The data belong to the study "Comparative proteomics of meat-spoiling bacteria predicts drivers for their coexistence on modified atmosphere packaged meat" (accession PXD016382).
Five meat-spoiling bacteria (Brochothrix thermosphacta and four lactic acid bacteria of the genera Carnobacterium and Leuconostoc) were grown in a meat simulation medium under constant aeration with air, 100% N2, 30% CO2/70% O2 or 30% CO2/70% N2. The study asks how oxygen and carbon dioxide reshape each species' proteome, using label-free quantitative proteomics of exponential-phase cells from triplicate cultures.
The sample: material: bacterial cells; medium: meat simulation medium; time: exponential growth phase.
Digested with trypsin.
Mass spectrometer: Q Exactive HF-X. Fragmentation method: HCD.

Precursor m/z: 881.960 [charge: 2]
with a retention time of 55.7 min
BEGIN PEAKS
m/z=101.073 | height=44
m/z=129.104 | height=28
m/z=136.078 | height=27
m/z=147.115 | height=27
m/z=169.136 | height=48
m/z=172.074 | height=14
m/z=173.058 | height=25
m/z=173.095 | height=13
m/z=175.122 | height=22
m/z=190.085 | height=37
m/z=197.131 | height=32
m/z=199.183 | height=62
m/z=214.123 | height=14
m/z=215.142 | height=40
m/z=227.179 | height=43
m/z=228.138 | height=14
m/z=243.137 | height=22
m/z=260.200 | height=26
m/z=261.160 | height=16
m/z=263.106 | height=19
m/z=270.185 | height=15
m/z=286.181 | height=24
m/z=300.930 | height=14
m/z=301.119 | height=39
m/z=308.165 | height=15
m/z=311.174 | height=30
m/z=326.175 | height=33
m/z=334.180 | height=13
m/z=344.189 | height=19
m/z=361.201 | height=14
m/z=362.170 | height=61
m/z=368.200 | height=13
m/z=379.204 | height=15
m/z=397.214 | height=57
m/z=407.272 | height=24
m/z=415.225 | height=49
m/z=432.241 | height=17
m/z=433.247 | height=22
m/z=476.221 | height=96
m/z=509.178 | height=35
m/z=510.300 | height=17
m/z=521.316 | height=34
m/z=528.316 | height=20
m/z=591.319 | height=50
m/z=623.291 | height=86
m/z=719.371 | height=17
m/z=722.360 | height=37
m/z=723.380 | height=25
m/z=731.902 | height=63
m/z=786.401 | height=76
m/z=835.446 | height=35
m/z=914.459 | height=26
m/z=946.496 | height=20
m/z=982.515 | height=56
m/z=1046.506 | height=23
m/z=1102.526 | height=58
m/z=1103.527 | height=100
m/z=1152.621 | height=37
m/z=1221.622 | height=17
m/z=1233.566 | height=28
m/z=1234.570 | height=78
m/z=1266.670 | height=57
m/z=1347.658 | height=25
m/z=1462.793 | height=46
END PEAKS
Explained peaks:
147.115	y1
261.160	y2
433.247	y4
591.319	y6
722.360	y7
835.446	y8
982.515	y9
1152.621	y11
1266.670	y12
1462.793	y14
731.902	y14(2+)
173.058	b2
301.119	b3
129.104	y1-H2O
723.380	y14-NH3(2+)
311.174	int. PVN
368.200	int. PVNG
101.073	immonium Q
First choice: DGQPVNGLFLMGTATNK - 0.99
Molecular formula: C76H123N21O25S
Calculated monoisotopic mass: 1761.8720 Da
Intensity explained: 29%
Cleavages seen: 11 of 16
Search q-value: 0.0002
Protein: HD domain-containing protein (BTBSAS_60087, A0A1D2L385)
Location: 63-79
Species: Brochothrix thermosphacta
Neutral mass: 1761.905 Da